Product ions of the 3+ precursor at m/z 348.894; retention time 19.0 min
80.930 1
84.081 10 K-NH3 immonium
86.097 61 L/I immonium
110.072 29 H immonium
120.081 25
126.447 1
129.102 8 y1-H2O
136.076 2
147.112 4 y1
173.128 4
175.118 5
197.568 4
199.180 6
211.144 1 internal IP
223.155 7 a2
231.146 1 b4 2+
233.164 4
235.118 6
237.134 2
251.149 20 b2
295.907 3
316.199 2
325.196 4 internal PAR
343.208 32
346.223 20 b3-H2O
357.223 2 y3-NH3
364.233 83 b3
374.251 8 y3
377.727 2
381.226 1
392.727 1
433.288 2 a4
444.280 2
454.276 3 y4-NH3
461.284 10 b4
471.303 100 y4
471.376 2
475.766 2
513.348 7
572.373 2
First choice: HLIPLPARK (confident)
Modified residues: none
Elemental formula: C49H85N15O10
Theoretical neutral mass: 1043.6604 Da
Bonds covered: 6 of 8
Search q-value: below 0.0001
Protein match: Nucleoporin NUP37 (SMACR_12120, A0A8S8ZJ34)

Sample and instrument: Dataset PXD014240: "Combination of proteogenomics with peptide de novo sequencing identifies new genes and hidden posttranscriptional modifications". The sample comes from Sordaria macrospora. The proteins were cleaved with trypsin.